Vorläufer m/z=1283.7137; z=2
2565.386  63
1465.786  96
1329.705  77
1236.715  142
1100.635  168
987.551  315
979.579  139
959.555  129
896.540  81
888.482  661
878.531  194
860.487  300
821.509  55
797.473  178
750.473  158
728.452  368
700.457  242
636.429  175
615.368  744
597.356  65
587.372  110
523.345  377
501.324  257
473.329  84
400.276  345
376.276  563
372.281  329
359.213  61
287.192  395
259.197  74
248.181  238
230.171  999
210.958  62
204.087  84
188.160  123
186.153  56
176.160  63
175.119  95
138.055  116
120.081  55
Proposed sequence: [TMT6plex]-GITNLC[Carbamidomethyl]VIGGDGSLTGANLFK[TMT6plex] at M+1
Confidence: near certain
PTMs: a TMT 6/10/11-plex tag on the N-terminus, carbamidomethylation on C6 and a TMT 6/10/11-plex tag on K21
Formula: C107[13C]8H191N27[15N]2O34S
Calculated monoisotopic mass: 2564.4038 Da
Backbone bonds with an ion: 16 of 20
Observed mass: 2565.413 Da (M+1 peak)
Residues the ladder does not order: G9-D11, G12-L14
Peak identities: 120.081 imm F; 230.171 whole tag; 259.197 a1; 287.192 b1; 372.281 a2; 376.276 y1; 400.276 b2; 473.329 a3; 501.324 b3; 523.345 y2; 587.372 a4; 597.356 b4-H2O; 615.368 b4; 636.429 y3; 700.457 a5; 728.452 b5; 750.473 y4; 821.509 y5; 860.487 a6; 878.531 y6; 888.482 b6; 959.555 a7; 979.579 y7; 987.551 b7; 1100.635 b8; 1236.715 y10; 1329.705 b11; 1465.786 y13

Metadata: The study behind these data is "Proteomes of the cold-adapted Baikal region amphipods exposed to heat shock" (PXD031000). Experimental condition: organism: Eulimnogammarus verrucosus; material: whole body; mixed conditions: heat shock (24.6 °C, 24 h), control 6 °C before and after exposition, pooled reference. Proteolysis: trypsin. Acquisition was done on Q Exactive. Peaks come from MaxQuant's processed lists, in which most multiply charged fragments are given as 1+.